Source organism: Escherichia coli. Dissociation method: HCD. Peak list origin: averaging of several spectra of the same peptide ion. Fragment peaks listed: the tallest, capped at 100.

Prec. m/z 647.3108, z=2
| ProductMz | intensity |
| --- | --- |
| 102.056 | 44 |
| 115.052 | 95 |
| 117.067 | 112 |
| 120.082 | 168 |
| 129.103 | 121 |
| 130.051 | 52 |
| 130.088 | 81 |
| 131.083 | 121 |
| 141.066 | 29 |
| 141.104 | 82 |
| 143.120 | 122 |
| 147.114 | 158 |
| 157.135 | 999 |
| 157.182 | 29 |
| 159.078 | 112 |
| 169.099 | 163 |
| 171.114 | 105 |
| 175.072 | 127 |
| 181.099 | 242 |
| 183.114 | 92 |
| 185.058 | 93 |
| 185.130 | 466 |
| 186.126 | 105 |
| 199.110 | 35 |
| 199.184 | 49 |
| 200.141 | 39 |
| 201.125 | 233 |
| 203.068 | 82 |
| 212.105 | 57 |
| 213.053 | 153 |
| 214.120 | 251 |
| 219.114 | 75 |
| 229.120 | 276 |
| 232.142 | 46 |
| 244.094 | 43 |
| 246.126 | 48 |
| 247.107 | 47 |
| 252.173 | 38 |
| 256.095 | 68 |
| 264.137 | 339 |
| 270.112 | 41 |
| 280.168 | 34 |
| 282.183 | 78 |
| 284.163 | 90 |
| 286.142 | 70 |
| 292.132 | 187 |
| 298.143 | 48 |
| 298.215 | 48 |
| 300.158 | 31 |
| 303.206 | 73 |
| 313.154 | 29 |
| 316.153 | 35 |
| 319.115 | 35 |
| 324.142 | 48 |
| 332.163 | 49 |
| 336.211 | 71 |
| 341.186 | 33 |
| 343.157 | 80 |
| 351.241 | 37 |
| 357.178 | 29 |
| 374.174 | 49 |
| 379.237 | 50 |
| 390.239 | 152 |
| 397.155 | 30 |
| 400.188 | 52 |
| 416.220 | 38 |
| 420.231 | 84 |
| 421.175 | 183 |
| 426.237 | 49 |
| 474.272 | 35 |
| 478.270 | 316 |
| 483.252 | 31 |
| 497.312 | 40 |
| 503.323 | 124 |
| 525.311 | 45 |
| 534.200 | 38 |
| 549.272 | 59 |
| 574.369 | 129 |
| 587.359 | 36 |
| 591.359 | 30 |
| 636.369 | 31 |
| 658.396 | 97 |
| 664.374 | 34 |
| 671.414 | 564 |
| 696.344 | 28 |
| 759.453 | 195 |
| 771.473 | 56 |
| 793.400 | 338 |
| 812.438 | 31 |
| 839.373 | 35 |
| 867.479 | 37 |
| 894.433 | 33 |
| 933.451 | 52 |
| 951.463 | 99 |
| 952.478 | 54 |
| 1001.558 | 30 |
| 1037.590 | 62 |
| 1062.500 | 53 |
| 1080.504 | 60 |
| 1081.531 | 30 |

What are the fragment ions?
{"y1": 147.114, "y3": 420.231, "y4": 549.272, "y5": 696.344, "y6": 793.400, "y7": 894.433, "y8": 951.463, "y9": 1080.504, "b1": 115.052, "b2": 214.120, "b3": 343.157, "b4": 400.188, "y1-H2O": 129.103, "y1-NH3": 130.088, "y8-H2O": 933.451, "y9-H2O": 1062.500, "a2": 186.126, "imm(E)": 102.056, "imm(F)": 120.082, "y8 M+1": 952.478}

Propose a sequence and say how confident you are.
* (carb)-AVEGTPFEC(cam)LK 0.99

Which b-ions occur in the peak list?
b1, b2, b3 and b4.

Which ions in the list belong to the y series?
y1, y3, y4, y5, y6, y7, y8 and y9.